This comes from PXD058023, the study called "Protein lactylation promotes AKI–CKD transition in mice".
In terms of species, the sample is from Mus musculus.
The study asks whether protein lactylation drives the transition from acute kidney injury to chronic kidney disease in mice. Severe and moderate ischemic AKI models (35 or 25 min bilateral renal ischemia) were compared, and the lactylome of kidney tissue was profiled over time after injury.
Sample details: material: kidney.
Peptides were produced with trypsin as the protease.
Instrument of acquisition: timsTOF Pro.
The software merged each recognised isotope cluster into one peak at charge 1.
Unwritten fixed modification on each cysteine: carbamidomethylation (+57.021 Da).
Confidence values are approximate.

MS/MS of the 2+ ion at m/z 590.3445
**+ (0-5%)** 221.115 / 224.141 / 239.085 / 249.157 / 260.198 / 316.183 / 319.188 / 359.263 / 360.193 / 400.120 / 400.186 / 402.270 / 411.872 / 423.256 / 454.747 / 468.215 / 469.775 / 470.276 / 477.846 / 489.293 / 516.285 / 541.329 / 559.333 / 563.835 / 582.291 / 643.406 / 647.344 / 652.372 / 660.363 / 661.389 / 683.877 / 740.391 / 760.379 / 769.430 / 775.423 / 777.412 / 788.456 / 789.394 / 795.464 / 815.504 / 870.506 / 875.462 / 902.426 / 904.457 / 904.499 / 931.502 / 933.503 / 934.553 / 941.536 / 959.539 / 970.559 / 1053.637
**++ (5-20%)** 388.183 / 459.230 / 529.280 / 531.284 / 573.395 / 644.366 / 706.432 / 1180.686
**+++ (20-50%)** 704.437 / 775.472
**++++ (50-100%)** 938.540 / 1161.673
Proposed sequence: QLYAMK(hib)VLK
Certainty: fairly confident, 90%
Molecular formula: C55H94N12O14S; Residues the ladder does not order: Q1-L2, L8-K9
Matched peaks: y2 (260.20); y3 (359.26); y4 (573.40); y5 (704.44); y6 (775.47); y7 (938.54); y7^2 (469.78); b2-H2O (224.14); b3-NH3 (388.18); b4-NH3 (459.23); internal AMK(hib)V (516.29)